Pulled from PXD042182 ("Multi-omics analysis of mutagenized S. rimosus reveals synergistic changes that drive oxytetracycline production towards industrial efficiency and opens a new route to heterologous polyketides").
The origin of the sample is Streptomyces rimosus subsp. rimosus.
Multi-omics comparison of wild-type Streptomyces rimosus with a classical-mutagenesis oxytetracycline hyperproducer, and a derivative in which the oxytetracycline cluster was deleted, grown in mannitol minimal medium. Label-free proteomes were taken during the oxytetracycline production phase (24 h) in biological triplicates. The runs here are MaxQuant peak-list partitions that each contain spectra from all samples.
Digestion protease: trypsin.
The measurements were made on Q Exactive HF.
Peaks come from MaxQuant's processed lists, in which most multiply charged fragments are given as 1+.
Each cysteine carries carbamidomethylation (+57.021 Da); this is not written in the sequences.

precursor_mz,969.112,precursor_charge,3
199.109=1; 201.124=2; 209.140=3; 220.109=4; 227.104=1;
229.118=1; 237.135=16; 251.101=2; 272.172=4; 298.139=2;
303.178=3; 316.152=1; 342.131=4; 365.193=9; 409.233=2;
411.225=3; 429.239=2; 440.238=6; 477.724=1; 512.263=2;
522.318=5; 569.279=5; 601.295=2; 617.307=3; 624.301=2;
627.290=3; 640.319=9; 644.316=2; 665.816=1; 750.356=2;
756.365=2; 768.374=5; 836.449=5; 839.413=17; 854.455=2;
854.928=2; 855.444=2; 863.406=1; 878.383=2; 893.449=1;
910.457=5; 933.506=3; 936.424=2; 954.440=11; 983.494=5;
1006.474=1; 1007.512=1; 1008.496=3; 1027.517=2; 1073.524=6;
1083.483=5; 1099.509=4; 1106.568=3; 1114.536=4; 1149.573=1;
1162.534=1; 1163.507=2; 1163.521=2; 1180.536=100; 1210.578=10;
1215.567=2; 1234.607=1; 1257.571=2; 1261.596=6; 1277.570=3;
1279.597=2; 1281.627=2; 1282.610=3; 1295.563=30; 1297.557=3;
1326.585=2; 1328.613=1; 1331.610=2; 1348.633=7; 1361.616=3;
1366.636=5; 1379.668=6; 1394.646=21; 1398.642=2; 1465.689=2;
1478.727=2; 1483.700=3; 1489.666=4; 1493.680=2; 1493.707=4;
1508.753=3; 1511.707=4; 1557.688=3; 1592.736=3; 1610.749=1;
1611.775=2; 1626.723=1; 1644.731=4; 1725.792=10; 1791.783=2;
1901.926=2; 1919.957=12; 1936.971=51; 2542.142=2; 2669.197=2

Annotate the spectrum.
| m/z | ion |
|---|---|
| 303.178 | y_2+ +QR |
| 440.238 | y_3+ +H |
| 569.279 | y_4+ +E |
| 640.319 | y_5+ +A |
| 768.374 | y_6+ +Q |
| 839.413 | y_7+ +A |
| 954.440 | y_8+ +D |
| 477.724 | y_8++ |
| 1083.483 | y_9+ +E |
| 1180.536 | y_10+ +P |
| 1295.563 | y_11+ +D |
| 1394.646 | y_12+ +V |
| 1557.688 | y_13+ +Y |
| 1644.731 | y_14+ +S |
| 1791.783 | y_15+ +F |
| 2669.197 | y_22+ |
| 237.135 | b_2+ +VH |
| 365.193 | b_3+ +Q |
| 512.263 | b_4+ +F |
| 627.290 | b_5+ +D |
| 854.455 | b_7+ +KV |
| 983.494 | b_8+ +E |
| 1114.536 | b_9+ +M |
| 1261.596 | b_10+ +F |
| 1348.633 | b_11+ +S |
| 1511.707 | b_12+ +Y |
| 1725.792 | b_14+ +VD |
| 863.406 | b_14++ |
| 936.424 | y_8-H2O+ |
| 1162.534 | y_10-H2O+ |
| 1163.507 | y_10-NH3+ |
| 1626.723 | y_14-H2O+ |
| 1326.585 | y_22-NH3++ |
| 836.449 | b_7-H2O+ |
| 1331.610 | b_11-NH3+ |
| 665.816 | b_11-H2O++ |
| 1493.680 | b_12-H2O+ |
| 209.140 | a_2+ |
| 1483.700 | a_12+ |
| 199.109 | int(PE-CO) |
| 201.124 | int(VE-CO) |
| 227.104 | int(PE) |
| 229.118 | int(VE) |
| 251.101 | int(SY) |
| 342.131 | int(DPE) |

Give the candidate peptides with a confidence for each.
VHQFDKVEMFSYVDPEDAQAEHQR
Certainty: 99%
Lower-ranked matches: none in contention

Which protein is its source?
Serine--tRNA ligase (serS, A0ABY3Z2B6), residues 264 to 287.

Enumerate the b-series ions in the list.
b2, b3, b4, b5, b7, b8, b9, b10, b11, b12 and b14.

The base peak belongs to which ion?
The annotation at m/z 1180.536 is y_10+, which stands for the last 10 residues (PEDAQAEHQR), charge 1+.

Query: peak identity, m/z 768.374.
m/z 768.374 represents y_6+, namely the last 6 residues (QAEHQR), charge 1+.